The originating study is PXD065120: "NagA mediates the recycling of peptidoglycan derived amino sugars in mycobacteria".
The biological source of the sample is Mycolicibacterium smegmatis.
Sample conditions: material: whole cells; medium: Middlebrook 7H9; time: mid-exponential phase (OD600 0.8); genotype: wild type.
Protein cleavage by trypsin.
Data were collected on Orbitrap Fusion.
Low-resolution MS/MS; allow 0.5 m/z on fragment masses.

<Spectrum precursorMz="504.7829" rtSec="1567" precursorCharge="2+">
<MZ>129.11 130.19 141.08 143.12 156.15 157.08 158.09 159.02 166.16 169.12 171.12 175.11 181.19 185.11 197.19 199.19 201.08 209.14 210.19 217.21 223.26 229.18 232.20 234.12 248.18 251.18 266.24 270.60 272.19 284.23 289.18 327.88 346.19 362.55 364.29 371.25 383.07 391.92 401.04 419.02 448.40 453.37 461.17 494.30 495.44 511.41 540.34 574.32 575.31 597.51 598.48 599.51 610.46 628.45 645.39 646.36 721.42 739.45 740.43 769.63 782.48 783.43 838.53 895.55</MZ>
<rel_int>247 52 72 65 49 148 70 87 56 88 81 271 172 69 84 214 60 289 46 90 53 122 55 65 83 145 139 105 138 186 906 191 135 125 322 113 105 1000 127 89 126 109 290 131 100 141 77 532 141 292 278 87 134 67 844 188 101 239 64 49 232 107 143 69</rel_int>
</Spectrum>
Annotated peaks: 175.11 -> y1 +R; 289.18 -> y2 +N; 461.17 -> y4 +GD; 574.32 -> y5 +L; 645.39 -> y6 +A; 782.48 -> y7 +H; 391.92 -> y7^2+; 895.55 -> y8 +L; 448.40 -> y8^2+; 364.29 -> b3 +LLH; 157.08 -> y1-H2O; 272.19 -> y2-NH3; 628.45 -> y6-NH3; 209.14 -> b2-H2O; 346.19 -> b3-H2O; 199.19 -> a2; 575.31 -> y5 isotope; 646.36 -> y6 isotope; 783.43 -> y7 isotope
Assignment: LLHALGDNR (almost certain)
Mods: none
Molecular formula: C43H73N15O13
Calculated mass: 1007.5512 Da
Explained intensity: 54%
Bonds covered: 7 of 8
Organism: Mycolicibacterium smegmatis
Observed mass: 1007.551 Da